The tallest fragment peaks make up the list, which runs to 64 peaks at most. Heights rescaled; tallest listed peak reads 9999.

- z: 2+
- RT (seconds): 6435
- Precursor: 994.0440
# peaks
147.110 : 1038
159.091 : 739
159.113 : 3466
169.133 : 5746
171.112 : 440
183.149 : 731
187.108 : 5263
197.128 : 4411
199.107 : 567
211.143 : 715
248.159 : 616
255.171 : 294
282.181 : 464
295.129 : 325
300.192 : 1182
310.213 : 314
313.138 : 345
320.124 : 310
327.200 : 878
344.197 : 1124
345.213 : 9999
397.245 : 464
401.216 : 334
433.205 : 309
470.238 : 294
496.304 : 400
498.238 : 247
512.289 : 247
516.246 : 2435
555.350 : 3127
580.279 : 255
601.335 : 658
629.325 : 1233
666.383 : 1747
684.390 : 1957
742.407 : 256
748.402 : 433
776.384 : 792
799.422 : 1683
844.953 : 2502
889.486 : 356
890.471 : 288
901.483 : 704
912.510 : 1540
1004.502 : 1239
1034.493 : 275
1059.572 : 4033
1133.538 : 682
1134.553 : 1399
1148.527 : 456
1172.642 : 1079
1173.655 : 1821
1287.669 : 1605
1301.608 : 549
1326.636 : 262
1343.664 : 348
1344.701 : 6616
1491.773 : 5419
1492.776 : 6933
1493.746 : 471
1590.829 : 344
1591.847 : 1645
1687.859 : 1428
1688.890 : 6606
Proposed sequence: SVLPVFGDLFLDEPIPTK (confidence 0.99)
Theoretical neutral mass: 1986.0714 Da; Precursor error: +1.0 ppm; Intensity explained: 75%; Backbone bonds with an ion: 15 of 17; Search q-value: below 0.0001; Precursor neutral mass: 1986.073 Da; Residues the ladder does not order: S1-V2, P14-I15
What each peak is: y1 147.110 | a2 159.113 | int(PV-CO) 169.133 | int(PT-CO) 171.112 | int(LP-CO) 183.149 | b2 187.108 | int(PV) 197.128 | int(PT) 199.107 | int(LP) 211.143 | y2 248.159 | b3-H2O 282.181 | b3 300.192 | int(VLP) 310.213 | int(FGD) 320.124 | y3-H2O 327.200 | int(PVF) 344.197 | y3 345.213 | b4 397.245 | int(PVFG) 401.216 | int(FGDL) 433.205 | b5 496.304 | int(PVFGD) 516.246 | y5 555.350 | int(PVFGDL) 629.325 | y6-H2O 666.383 | y6 684.390 | y7 799.422 | y8 912.510 | y9 1059.572 | y10 1172.642 | y11 1287.669 | y12 1344.701 | y13 1491.773 | y13+i 1492.776 | y14 1590.829

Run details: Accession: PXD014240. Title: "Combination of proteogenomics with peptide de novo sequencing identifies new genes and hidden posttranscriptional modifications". This one is from Sordaria macrospora. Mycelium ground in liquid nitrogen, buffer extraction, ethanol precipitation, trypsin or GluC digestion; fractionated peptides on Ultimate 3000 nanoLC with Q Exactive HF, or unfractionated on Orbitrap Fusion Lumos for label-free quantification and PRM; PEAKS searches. Sample details: strain: R19027 (wild type); genotype: wild type; genome: PRJNA391581; material: mycelium; time: 7 days; medium: BMM liquid medium; method: trypsin digestion, pH 8. Digestion enzyme: trypsin.